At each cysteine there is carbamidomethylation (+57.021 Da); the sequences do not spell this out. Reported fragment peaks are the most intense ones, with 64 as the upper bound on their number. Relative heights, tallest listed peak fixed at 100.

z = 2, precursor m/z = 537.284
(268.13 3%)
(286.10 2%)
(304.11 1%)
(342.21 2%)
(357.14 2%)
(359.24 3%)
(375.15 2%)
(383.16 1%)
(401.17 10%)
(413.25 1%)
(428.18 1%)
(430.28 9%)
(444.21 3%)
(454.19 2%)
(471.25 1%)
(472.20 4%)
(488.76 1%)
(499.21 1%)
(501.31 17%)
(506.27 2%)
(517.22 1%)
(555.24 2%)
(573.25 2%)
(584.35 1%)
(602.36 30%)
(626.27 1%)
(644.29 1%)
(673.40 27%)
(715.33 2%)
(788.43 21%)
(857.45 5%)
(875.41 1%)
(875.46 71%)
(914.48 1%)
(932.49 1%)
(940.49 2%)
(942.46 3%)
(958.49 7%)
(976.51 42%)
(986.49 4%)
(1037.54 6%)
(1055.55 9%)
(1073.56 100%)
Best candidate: PTSDATAALAR
Confidence: near certain
Modifications: none
Calculated mass: 1072.5513 Da
Bonds covered: 8 of 10
Source protein: Ribose-5-phosphate isomerase A (rpiA, B8GYT0)
Precursor neutral mass: 1072.553 Da
Cleavage: one end was not made by the enzyme
What each peak is:
(268.13 3%) b3-H2O
(286.10 2%) none
(304.11 1%) none
(342.21 2%) y3-NH3
(357.14 2%) none
(359.24 3%) y3
(375.15 2%) int. TSDA
(383.16 1%) b4-H2O
(401.17 10%) b4
(413.25 1%) y4-NH3
(428.18 1%) none
(430.28 9%) y4
(444.21 3%) a5
(454.19 2%) b5-H2O
(471.25 1%) none
(472.20 4%) b5
(488.76 1%) y10 2+
(499.21 1%) none
(501.31 17%) y5
(506.27 2%) none
(517.22 1%) none
(555.24 2%) b6-H2O
(573.25 2%) b6
(584.35 1%) y6-H2O
(602.36 30%) y6
(626.27 1%) none
(644.29 1%) b7
(673.40 27%) y7
(715.33 2%) b8
(788.43 21%) y8
(857.45 5%) y9-H2O
(875.41 1%) none
(875.46 71%) y9
(914.48 1%) none
(932.49 1%) none
(940.49 2%) none
(942.46 3%) none
(958.49 7%) y10-H2O
(976.51 42%) y10
(986.49 4%) none
(1037.54 6%) none
(1055.55 9%) none
(1073.56 100%) prec

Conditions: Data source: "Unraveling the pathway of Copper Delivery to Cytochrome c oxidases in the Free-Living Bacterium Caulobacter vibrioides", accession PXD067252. The sample derives from Caulobacter vibrioides NA1000. Enzyme: trypsin. The instrument used was timsTOF Pro.